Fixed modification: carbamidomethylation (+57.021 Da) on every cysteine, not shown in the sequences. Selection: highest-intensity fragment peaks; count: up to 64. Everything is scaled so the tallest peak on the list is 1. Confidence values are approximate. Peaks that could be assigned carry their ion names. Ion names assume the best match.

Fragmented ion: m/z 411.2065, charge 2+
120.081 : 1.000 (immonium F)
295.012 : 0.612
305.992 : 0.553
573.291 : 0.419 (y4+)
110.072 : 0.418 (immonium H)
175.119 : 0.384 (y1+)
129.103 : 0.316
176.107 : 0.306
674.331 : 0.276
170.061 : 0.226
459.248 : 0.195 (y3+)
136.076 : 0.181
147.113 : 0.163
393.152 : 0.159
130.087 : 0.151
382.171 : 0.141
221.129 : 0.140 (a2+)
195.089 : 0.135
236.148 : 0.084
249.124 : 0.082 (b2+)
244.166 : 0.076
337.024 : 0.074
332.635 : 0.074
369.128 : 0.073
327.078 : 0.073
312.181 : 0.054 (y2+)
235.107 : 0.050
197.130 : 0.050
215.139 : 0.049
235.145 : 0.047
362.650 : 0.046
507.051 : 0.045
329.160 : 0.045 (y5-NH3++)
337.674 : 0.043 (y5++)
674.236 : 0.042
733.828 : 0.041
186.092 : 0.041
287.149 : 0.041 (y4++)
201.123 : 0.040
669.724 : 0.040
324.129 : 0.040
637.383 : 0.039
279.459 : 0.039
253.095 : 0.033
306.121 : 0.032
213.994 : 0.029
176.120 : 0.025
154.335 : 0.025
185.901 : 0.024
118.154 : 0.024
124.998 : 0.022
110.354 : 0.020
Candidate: FTNFHR, confident
PTMs: none; Molecular formula: C38H52N12O9; Error: +0.5 ppm; Explained intensity: 38%; Bond coverage: 5 of 5

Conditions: Sample origin: Homo sapiens. The method of fragmentation was HCD.